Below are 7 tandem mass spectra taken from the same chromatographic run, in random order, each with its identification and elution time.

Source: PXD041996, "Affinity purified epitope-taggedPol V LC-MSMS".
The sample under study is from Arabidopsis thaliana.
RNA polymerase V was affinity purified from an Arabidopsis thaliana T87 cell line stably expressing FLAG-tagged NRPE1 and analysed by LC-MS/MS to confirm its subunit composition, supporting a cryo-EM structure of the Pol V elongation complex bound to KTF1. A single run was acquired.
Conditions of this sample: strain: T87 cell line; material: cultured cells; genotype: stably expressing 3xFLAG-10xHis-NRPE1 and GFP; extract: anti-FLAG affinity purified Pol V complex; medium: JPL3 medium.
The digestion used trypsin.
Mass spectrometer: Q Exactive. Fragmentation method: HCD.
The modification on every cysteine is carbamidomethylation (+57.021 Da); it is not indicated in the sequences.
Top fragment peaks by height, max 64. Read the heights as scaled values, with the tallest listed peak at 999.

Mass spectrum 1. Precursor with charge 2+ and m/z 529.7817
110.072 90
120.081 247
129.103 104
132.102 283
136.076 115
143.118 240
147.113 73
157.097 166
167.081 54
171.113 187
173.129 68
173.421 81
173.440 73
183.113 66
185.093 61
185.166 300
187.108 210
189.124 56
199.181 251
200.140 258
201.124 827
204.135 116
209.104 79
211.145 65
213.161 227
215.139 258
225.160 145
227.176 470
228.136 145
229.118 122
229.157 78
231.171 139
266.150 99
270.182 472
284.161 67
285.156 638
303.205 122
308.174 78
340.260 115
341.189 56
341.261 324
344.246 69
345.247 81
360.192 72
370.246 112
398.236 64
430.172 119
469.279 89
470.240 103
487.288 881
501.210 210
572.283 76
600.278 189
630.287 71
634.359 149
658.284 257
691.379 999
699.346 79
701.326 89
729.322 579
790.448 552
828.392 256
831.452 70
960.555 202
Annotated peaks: y1 = 132.102; y2 = 231.171; b2 = 229.118; b5 = 658.284; b6 = 729.322; b7 = 828.392; y2-H2O = 213.161; a2 = 201.124; a5 = 630.287; a6 = 701.326; int AVV = 270.182; int HAV = 308.174; int YEH = 430.172; int YEHA = 501.210; immonium H = 110.072; immonium Y = 136.076
Sequence: DIYEHAVVL
Confidence in the match: high, 98%
Elution time: 28.1 minutes

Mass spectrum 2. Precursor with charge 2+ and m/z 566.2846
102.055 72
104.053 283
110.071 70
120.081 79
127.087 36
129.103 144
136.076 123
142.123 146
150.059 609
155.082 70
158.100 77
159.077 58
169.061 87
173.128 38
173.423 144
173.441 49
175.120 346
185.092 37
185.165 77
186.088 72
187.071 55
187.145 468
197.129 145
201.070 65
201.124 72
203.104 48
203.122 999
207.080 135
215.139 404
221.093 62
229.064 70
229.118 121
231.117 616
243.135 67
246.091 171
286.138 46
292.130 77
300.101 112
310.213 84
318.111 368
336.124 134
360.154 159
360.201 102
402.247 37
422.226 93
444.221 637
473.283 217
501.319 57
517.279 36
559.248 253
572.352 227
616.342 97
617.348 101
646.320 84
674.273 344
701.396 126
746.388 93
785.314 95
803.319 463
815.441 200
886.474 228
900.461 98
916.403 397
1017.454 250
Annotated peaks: y1 = 175.120; y3 = 360.201; y4 = 473.283; y5 = 572.352; y6 = 701.396; y7 = 815.441; y8 = 886.474; b2 = 246.091; b2-NH3 = 229.064; b3-NH3 = 300.101; immonium E = 102.055; immonium M = 104.053
Sequence: MNANEVIANR
Confidence in the match: high, 99%
Elution time: 13.8 minutes

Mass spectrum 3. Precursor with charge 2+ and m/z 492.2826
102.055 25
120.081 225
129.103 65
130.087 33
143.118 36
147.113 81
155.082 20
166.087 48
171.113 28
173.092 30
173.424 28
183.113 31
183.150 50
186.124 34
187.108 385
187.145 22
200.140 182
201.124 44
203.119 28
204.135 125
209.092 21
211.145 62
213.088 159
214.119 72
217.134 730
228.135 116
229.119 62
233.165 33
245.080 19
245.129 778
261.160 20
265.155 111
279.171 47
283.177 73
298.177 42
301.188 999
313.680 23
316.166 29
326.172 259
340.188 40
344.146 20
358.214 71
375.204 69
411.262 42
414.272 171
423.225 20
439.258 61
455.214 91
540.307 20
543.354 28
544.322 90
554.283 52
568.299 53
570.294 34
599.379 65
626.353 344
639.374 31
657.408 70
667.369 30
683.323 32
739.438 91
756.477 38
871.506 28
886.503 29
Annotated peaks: y1 = 147.113; y2 = 204.135; y3 = 301.188; y4 = 414.272; y5^2+ = 265.155; y6 = 626.353; y6^2+ = 313.680; y7 = 739.438; y8 = 886.503; b2 = 245.129; b3 = 358.214; b5 = 570.294; y1-H2O = 129.103; y1-NH3 = 130.087; y2-H2O = 186.124; y2-NH3 = 187.108; y3-H2O = 283.177; a2 = 217.134; int PG = 155.082; int IP-CO = 183.150; int DI-CO = 201.124; int IP = 211.145; int PD = 213.088; int DI = 229.119; int FI-CO = 233.165; int FI = 261.160; int IPD = 326.172; int PDIP = 423.225; int IPDI = 439.258; immonium F = 120.081
Sequence: PFIPDIPGK
Confidence in the match: high, 99%
Elution time: 25.8 minutes

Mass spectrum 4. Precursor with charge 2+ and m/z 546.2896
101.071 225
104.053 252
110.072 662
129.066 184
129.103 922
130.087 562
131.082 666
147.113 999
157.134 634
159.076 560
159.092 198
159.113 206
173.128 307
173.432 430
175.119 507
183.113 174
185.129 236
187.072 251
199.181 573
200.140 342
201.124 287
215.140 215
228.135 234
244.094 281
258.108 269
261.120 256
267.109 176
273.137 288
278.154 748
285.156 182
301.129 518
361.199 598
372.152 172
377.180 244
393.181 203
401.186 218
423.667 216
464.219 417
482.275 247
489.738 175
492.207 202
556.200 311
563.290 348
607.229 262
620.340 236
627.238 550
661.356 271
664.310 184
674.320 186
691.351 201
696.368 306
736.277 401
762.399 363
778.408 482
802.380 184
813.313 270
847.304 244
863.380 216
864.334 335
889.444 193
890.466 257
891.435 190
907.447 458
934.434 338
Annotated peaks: y1 = 175.119; y6 = 620.340; y7^2+ = 361.199; y8 = 778.408; y9 = 907.447; b2 = 185.129; y9-H2O = 889.444; a2 = 157.134
Sequence: ALEGTSSTVAR
Confidence in the match: high, 99%
Elution time: 9.7 minutes

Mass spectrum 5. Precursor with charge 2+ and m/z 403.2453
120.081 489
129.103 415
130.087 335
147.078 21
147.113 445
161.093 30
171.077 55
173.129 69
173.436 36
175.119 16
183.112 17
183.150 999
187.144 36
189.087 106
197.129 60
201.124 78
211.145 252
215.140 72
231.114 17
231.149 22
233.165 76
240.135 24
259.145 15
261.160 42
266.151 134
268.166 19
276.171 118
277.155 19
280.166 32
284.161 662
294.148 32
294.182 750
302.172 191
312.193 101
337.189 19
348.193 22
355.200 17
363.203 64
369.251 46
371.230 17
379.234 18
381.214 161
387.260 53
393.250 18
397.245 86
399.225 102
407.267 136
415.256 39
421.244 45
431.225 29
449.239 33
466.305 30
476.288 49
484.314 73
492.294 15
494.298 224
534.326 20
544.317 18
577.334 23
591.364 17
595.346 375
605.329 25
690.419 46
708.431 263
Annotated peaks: y1 = 147.113; y2 = 294.182; y3 = 407.267; y4 = 494.298; y5 = 595.346; y6 = 708.431; b2 = 211.145; b3 = 312.193; b4 = 399.225; y1-H2O = 129.103; y1-NH3 = 130.087; y2-H2O = 276.171; y2-NH3 = 277.155; y4-H2O = 476.288; y5-H2O = 577.334; y6-H2O = 690.419; b4-H2O = 381.214; a2 = 183.150; a4 = 371.230; int TS-CO = 161.093; int TS-H2O = 171.077; int SL-CO = 173.129; int SL-H2O = 183.112; int LT-CO = 187.144; int TS = 189.087; int LT-H2O = 197.129; int SL = 201.124; int LT = 215.140; int LF-CO = 233.165; int LF = 261.160; int LTS-H2O = 284.161; int LTS = 302.172; int SLF = 348.193; int LTSL = 415.256; int TSLF = 449.239; immonium F = 120.081
Sequence: PLTSLFK
Confidence in the match: high, 99%
Elution time: 23.3 minutes

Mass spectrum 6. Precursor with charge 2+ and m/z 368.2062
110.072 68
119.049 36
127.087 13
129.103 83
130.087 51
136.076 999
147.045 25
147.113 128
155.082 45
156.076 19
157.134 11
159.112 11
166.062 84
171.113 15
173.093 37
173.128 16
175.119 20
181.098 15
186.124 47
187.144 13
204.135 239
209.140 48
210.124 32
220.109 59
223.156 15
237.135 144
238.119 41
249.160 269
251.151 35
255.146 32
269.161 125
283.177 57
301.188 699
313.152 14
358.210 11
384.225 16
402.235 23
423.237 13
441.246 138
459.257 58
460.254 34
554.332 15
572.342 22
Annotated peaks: y1 = 147.113; y2 = 204.135; y3 = 301.188; y4 = 402.235; y5 = 459.257; y6 = 572.342; y1-H2O = 129.103; y1-NH3 = 130.087; y2-H2O = 186.124; y3-H2O = 283.177; y4-H2O = 384.225; y5-H2O = 441.246; y6-H2O = 554.332; a2 = 249.160; int PG-CO = 127.087; int PG = 155.082; int IG = 171.113; int GTPG = 313.152; immonium Y = 136.076
Sequence: YIGTPGK
Confidence in the match: high, 99%
Elution time: 8.4 minutes

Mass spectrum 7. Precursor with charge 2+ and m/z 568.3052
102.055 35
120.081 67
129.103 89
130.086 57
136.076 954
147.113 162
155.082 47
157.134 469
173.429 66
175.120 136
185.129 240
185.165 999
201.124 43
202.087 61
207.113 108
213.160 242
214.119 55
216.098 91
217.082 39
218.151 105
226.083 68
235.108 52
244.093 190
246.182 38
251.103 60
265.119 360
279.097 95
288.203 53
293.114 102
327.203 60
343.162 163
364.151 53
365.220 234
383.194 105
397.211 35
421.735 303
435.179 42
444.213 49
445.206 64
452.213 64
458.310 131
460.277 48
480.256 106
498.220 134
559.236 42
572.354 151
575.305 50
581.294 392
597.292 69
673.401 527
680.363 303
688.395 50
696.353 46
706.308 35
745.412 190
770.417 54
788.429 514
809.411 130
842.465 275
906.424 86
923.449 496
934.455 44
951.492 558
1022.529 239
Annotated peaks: y1 = 175.120; y2 = 288.203; y4 = 458.310; y5 = 572.354; y6 = 673.401; y7 = 788.429; y8 = 951.492; y9 = 1022.529; b2 = 185.129; y7-H2O = 770.417; b4-H2O = 445.206; a2 = 157.134; immonium Y = 136.076
Sequence: LAYDTNGIIR
Confidence in the match: fairly high, 90%
Elution time: 21.0 minutes